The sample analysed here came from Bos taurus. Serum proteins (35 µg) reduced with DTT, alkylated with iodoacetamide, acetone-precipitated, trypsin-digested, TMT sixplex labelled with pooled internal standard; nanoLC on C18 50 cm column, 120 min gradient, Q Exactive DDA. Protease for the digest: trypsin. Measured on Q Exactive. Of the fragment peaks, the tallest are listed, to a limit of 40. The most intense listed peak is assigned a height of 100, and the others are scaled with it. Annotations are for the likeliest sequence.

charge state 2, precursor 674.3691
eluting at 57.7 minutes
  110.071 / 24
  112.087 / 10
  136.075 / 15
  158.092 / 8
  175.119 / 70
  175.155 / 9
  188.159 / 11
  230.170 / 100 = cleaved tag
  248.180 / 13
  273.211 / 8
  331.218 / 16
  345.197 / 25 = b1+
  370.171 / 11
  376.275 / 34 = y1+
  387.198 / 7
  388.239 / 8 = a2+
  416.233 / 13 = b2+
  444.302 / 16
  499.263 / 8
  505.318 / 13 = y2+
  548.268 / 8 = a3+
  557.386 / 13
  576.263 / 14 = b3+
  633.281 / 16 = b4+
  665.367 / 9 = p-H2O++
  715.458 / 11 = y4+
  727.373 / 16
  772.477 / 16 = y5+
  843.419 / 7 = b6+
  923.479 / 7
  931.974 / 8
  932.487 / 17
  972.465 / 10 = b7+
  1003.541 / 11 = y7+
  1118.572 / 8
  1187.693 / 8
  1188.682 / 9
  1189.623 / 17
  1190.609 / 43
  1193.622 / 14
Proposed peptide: (tmt)-DAC(cam)GPLEK(tmt)
Reliability: very high
Formula: C52[13C]8H100N12[15N]2O18S
Precursor mass error: -2.5 ppm
Matched intensity: 43%
Bond coverage: 6 of 7
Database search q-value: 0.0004
Observed mass: 1346.724 Da